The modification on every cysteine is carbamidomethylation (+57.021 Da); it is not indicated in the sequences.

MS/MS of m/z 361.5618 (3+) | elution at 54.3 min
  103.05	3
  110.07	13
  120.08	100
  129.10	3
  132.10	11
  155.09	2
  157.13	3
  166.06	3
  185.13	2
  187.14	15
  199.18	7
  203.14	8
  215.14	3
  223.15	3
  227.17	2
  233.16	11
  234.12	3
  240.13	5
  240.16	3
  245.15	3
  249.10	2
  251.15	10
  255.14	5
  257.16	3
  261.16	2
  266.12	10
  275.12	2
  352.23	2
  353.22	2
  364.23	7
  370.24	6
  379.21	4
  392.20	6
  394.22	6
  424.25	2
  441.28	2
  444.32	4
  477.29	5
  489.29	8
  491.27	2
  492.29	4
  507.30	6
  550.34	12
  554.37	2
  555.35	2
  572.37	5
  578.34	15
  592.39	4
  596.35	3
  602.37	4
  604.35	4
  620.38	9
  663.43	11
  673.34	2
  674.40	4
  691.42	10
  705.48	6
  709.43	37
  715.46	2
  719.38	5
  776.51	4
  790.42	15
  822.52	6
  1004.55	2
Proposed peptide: FLLHQKIAL
Assignment confidence: very strong, 99%
Modifications: none
Molecular formula: C53H87N13O11
Monoisotopic mass: 1081.6648 Da
Explained intensity: 58%
Backbone bonds with an ion: 6 of 8
Marked peaks: 110.07 Imm-H, 120.08 Imm-F, 132.10 y1+, 185.13 y2-H2O+, 199.18 int LL-CO, 203.14 y2+, 223.15 int LH-CO, 227.17 int LL, 233.16 a2+, 251.15 int LH, 257.16 int QK, 261.16 b2+, 266.12 int HQ, 364.23 int LLH, 370.24 int QKI, 379.21 int LHQ, 394.22 int HQK, 441.28 int QKIA, 444.32 y4+, 492.29 int LLHQ, 507.30 int LHQK, 555.35 y5-NH3+, 572.37 y5+, 709.43 y6+, 822.52 y7+

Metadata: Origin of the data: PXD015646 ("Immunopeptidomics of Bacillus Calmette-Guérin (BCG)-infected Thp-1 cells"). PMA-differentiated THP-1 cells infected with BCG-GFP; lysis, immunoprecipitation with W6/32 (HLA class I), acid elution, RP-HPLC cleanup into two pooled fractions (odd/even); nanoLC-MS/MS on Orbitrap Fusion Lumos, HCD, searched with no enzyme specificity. The samples were not digested with a protease. Data acquired on Orbitrap Fusion Lumos.